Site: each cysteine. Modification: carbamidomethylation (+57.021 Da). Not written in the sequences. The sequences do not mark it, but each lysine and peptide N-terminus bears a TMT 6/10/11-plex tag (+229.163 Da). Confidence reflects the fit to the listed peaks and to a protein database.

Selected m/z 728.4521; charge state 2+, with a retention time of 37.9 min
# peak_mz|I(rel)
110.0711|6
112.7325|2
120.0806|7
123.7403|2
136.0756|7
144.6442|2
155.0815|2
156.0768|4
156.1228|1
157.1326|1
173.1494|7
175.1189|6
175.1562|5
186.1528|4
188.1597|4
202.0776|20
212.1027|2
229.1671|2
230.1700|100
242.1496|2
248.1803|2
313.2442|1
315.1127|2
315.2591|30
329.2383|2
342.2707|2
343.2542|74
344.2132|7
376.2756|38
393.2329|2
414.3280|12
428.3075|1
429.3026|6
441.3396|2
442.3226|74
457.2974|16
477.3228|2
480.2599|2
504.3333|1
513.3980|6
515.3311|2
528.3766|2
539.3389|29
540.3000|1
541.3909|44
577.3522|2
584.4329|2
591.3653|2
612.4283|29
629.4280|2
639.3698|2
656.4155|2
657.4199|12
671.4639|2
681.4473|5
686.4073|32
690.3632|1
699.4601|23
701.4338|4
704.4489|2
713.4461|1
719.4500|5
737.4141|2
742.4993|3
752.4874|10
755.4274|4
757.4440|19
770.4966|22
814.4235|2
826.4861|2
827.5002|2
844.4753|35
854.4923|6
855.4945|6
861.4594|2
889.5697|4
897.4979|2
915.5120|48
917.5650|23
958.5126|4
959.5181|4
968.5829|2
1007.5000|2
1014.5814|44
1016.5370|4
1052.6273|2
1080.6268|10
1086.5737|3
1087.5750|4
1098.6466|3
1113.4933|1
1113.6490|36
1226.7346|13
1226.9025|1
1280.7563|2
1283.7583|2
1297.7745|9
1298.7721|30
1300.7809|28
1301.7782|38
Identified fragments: [(120.08, "immonium F"), (136.08, "immonium Y"), (230.17, "intact tag"), (315.26, "a1"), (343.25, "b1"), (376.28, "y1"), (414.33, "a2"), (442.32, "b2"), (513.40, "a3"), (539.34, "y2"), (541.39, "b3"), (584.43, "a4"), (612.43, "b4"), (671.46, "a5"), (681.45, "b5-H2O"), (686.41, "y3"), (699.46, "b5"), (719.45, "p-H2O^2"), (742.50, "a6"), (752.49, "b6-H2O"), (757.44, "y4"), (770.50, "b6"), (844.48, "y5"), (889.57, "a7"), (897.50, "y6-H2O"), (915.51, "y6"), (917.57, "b7"), (1014.58, "y7"), (1052.63, "a8"), (1080.63, "b8"), (1113.65, "y8")]
Rank 1: LVVASAFYK (very high)
PTMs: only the fixed ones
Molecular formula: C65[13C]8H116N12[15N]2O16
Theoretical neutral mass: 1454.8903 Da
Error: -0.4 ppm
Matched intensity: 70%
Bond coverage: 8 of 8
Residues the ladder does not order: none

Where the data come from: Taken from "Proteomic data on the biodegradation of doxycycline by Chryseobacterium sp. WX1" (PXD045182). This sample is of Chryseobacterium sp. P567 origin. Sample conditions: strain: WX1; material: cells; time: 24 h; medium: doxycycline degradation medium. Proteins were cut into peptides with trypsin. Note that the data were acquired on Orbitrap Exploris 480 with HCD fragmentation.